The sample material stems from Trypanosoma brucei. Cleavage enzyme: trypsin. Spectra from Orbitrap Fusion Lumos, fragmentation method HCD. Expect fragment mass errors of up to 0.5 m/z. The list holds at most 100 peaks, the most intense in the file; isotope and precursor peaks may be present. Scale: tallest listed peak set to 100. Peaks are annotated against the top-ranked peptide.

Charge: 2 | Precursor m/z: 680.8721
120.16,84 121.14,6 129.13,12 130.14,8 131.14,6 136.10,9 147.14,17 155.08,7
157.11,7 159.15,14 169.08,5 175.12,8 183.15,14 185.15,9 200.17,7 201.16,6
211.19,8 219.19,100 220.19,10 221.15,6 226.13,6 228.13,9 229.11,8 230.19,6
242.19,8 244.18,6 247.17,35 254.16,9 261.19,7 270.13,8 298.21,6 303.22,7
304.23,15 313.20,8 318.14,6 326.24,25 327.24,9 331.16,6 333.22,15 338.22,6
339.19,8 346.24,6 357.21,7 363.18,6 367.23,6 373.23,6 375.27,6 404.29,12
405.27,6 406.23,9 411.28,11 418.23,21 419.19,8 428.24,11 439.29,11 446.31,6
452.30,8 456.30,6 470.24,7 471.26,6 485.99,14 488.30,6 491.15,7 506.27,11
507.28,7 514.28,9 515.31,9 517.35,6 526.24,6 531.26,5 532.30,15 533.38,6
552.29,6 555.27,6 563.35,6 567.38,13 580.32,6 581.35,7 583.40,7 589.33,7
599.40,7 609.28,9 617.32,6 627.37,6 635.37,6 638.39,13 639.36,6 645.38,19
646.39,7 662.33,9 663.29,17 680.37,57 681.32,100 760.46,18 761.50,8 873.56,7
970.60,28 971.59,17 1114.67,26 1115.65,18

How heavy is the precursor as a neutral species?
Neutral mass: 1359.730 Da; formula: (m/z − 1.00728) × 2.

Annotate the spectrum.
129.13 y1-H2O, 147.14 y1, 159.15 imm. W, 219.19 a2, 247.17 b2, 304.23 b3, 333.22 y2, 363.18 a4, 373.23 b4-H2O, 404.29 y3, 470.24 b5-H2O, 485.99 y8²⁺, 488.30 b5, 514.28 y4-H2O, 515.31 y4-NH3, 532.30 y4, 533.38 y4+i, 583.40 b6-H2O, 627.37 y5-H2O, 645.38 y5, 646.39 y5+i, 760.46 y6, 761.50 y6+i, 873.56 y7, 970.60 y8, 971.59 y8+i, 1114.67 y10, 1115.65 y10+i

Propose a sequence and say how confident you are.
1) FVGSPIDIQAWK (prob. 99%)

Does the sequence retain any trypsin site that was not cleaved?
Missed sites: 0.

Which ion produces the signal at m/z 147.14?
For m/z 147.14, the assignment is y1: the last residue (K), charge 1+.

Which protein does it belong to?
Dynein heavy chain, putative (30J2.85, Q585U4), residues 3170 to 3181.

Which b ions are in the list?
b2, b3 and b5.